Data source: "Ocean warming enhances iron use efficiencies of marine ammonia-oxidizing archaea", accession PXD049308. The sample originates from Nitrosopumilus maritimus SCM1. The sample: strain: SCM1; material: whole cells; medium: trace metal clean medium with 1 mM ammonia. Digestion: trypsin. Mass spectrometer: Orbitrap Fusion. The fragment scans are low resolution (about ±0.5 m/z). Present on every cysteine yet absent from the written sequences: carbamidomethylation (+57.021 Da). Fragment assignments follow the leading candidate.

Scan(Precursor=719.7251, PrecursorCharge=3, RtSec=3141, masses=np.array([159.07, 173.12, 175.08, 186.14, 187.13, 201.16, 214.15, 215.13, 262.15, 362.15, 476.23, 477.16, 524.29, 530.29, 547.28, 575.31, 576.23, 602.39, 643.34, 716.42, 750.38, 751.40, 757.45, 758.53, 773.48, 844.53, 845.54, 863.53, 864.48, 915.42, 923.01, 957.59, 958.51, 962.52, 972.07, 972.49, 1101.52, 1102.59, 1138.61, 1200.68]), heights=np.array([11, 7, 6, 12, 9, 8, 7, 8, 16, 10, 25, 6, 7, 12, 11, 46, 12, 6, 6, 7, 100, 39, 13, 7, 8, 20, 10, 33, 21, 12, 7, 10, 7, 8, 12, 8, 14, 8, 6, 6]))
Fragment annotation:
- 159.07: W immonium
- 201.16: y2-NH3
- 757.45: y8
- 758.53: y8 isotope
- 844.53: y9
- 845.54: y9 isotope
- 915.42: b9
- 957.59: y10
- 958.51: y10 isotope
- 1101.52: b10
- 1102.59: b10 isotope
- 1200.68: b11
Putative peptide: SGTSEKPDIWVLSGAINIAAK - 0.90
Modifications: none; Formula: C96H157N25O31; Calculated monoisotopic mass: 2156.1477 Da; Share of listed intensity explained: 22%; Protein match: Transcriptional regulator, TrmB (Nmar_0114, A9A153); Position in protein: 110-130; Precursor neutral mass: 2156.153 Da